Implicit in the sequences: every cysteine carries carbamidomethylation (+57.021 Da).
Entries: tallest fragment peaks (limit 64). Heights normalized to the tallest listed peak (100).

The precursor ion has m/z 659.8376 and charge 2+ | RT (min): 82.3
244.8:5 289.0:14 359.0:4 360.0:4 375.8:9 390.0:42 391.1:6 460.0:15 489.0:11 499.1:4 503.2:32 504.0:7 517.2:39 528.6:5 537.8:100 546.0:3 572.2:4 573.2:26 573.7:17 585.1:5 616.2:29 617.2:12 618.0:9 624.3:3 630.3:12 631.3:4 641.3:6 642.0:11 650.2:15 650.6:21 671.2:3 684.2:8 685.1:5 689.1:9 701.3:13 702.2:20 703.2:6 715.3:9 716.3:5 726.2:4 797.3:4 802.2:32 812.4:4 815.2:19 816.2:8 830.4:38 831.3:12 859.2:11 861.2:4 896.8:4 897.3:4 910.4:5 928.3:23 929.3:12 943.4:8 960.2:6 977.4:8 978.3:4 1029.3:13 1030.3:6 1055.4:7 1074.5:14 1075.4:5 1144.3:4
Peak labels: 359.0 [y3], 460.0 [y4], 517.2 [y5], 630.3 [y6], 701.3 [y7], 830.4 [y8], 943.4 [y9], 1074.5 [y10], 537.8 [y10++], 375.8 [b3], 489.0 [b4], 689.1 [b6], 802.2 [b7], 859.2 [b8], 960.2 [b9], 1144.3 [b11], 499.1 [y5-H2O], 684.2 [y7-NH3], 812.4 [y8-H2O], 671.2 [b6-H2O], 1055.4 [b10-H2O], 650.6 [p-H2O++], 631.3 [y6 isotope], 831.3 [y8 isotope], 1075.4 [y10 isotope]
Best candidate: DEMIEALGTIAR 99%
Mods: none
Chemical formula: C55H95N15O20S
Error: +0.6 ppm
Explained intensity: 48%
Bonds covered: 9 of 11
Precursor neutral mass: 1317.661 Da

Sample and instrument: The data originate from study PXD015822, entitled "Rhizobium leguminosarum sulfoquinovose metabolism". This sample is of Rhizobium cf. leguminosarum origin. Sample conditions: material: whole cell lysate; treatment: sulfoquinovose. Protease: trypsin. Instrument and fragmentation method: LTQ Orbitrap Elite, CID. Fragment masses are of low resolution, good to about 0.5 m/z.